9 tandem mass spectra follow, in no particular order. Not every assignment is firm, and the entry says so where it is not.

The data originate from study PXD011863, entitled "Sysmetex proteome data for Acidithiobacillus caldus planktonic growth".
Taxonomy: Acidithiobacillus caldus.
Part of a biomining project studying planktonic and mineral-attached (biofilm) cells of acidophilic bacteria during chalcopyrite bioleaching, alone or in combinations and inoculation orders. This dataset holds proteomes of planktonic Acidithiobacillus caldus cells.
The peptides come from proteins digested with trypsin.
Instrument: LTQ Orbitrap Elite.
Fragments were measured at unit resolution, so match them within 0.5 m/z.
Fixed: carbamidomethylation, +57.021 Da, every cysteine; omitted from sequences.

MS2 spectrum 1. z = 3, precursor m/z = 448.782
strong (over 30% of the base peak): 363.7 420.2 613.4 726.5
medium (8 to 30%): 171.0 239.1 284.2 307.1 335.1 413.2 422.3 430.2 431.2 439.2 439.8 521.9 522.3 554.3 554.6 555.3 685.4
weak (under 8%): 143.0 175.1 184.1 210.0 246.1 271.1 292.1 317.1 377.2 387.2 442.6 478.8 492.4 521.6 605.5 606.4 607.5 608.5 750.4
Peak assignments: nothing assigned
Peptide: no reliable match

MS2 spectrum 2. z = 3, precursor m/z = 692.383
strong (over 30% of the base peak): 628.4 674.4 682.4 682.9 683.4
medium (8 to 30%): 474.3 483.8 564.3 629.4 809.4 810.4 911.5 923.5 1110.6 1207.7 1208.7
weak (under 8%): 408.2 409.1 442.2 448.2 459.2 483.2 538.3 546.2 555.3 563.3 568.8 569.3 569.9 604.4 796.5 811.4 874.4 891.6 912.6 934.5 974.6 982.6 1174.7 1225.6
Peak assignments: nothing assigned
Peptide: no reliable match

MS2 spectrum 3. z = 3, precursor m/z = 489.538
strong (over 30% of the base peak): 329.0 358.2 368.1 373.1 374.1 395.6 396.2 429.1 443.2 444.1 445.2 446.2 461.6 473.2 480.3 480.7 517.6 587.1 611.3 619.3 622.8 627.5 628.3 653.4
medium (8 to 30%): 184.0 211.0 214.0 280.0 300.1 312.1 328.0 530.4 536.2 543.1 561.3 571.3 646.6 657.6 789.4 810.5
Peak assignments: nothing assigned
Peptide: unidentified

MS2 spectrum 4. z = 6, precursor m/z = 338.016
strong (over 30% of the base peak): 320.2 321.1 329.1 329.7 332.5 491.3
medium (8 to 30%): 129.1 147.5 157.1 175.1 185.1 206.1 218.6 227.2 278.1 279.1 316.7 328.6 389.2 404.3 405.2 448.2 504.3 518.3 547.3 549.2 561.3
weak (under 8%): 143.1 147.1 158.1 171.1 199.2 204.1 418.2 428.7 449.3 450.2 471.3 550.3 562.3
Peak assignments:
147.1 y1
204.1 y2
332.5 y7++
389.2 y8++
320.2 b3
448.2 b5
547.3 b6
129.1 y1-H2O
404.3 y4-NH3
449.3 b5 M+1
Peptide: MTSGAVLRIAVFNGKGGCGK
Reliability: 80%
Also possible: none found

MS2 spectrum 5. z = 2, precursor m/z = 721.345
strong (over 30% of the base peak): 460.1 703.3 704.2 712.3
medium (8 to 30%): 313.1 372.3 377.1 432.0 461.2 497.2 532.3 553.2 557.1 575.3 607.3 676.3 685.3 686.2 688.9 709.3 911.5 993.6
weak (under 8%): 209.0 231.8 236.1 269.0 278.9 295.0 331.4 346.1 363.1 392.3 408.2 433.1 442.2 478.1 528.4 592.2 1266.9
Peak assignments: nothing assigned
Peptide: no reliable match

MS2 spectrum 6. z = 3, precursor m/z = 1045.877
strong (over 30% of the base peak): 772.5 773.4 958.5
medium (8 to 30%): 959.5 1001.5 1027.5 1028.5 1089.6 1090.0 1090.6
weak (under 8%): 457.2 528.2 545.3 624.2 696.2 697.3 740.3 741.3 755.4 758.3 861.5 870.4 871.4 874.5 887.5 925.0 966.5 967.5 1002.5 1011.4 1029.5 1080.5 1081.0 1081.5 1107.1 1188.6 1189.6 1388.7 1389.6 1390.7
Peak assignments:
861.5 y8
958.5 y9
1188.6 y11
1388.7 y13
1389.6 y26++
874.5 b17++
925.0 b18++
1090.0 b21++
528.2 b6-H2O
959.5 y9 M+1
1189.6 y11 M+1
Peptide: GQTATSSYKPARVETGITVMVPPFVNAGEK
Reliability: 60%
Also possible: none found

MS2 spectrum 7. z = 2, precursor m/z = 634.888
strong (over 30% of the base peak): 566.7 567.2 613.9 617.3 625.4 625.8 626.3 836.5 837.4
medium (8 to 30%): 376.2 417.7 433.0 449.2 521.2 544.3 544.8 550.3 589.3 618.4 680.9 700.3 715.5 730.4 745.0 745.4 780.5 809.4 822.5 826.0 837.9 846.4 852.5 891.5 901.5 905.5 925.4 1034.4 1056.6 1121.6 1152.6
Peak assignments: nothing assigned
Peptide: none found

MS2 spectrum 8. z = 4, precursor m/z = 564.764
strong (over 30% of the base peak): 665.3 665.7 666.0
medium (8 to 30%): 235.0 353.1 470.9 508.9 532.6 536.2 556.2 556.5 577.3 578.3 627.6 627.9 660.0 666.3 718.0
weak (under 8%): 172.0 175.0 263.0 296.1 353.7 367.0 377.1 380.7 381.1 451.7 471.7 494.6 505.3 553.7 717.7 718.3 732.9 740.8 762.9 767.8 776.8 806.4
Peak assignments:
353.1 y6++
740.8 y13++
627.6 y16+++
665.7 y17+++
263.0 b2
377.1 b3
235.0 a2
Peptide: DFNFDHPAFAHDHPFASRK
Reliability: 50%
Also possible: none found

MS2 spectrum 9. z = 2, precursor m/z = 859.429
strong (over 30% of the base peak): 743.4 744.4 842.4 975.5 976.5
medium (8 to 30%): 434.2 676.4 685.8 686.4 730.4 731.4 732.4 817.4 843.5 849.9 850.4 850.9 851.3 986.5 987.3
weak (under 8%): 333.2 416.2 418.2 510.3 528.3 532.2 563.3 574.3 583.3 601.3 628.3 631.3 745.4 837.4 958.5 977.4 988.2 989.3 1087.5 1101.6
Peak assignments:
418.2 y4
743.4 y7
986.5 y10
1101.6 y11
685.8 y13++
975.5 b9
628.3 y6-H2O
842.4 b8-H2O
958.5 b9-NH3
850.4 prec-H2O++
744.4 y7 M+1
976.5 b9 M+1
Peptide: FAELRDAGDPVETAAR
Reliability: 90%
Also possible: none found